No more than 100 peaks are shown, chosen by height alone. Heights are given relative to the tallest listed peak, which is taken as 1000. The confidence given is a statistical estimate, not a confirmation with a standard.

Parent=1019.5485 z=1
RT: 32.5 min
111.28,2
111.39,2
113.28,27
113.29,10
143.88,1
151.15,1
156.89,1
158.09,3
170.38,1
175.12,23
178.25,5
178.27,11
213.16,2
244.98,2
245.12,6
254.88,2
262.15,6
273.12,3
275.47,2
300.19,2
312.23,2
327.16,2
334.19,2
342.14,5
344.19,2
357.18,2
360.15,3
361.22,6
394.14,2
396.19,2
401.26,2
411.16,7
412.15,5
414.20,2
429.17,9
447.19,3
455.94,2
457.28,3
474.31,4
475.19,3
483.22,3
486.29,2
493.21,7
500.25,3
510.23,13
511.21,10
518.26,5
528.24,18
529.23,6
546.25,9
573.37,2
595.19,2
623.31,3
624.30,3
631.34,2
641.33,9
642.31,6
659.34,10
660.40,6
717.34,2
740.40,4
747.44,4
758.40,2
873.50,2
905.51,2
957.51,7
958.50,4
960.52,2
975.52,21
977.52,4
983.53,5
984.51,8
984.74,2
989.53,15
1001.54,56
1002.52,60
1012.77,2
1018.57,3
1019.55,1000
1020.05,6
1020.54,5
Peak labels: 175.12 -> y1 | 262.15 -> y2 | 361.22 -> y3 | 474.31 -> y4 | 573.37 -> y5 | 660.40 -> y6 | 747.44 -> y7 | 905.51 -> y9 | 273.12 -> b3 | 360.15 -> b4 | 447.19 -> b5 | 546.25 -> b6 | 659.34 -> b7 | 758.40 -> b8 | 429.17 -> b5-18 | 528.24 -> b6-18 | 529.23 -> b6-17 | 641.33 -> b7-18 | 642.31 -> b7-17 | 740.40 -> b8-18 | 245.12 -> a3 | 518.26 -> a6 | 631.34 -> a7 | 1001.54 -> precursor-18 | 1002.52 -> precursor-17 | 1019.55 -> precursor | 213.16 -> internal VI | 300.19 -> internal SVI | 312.23 -> internal VIV | 1020.54 -> precursor isotope
Potential peptides:
1) NGTSSVIVSR (almost certain)
Modified residues: none | Calculated mass: 1018.5407 Da | Mass error: +0.5 ppm | Share of listed intensity explained: 84% | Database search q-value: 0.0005 | Measured neutral mass: 1018.541 Da | Order not shown by the fragments: G2-T3

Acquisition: Material from Homo sapiens was analysed. Recorded for this sample: clinical group: acute myeloid leukemia; extract: HLA-bound peptides (immunoprecipitation). Prep note: protease digestion skipped. These are HCD spectra.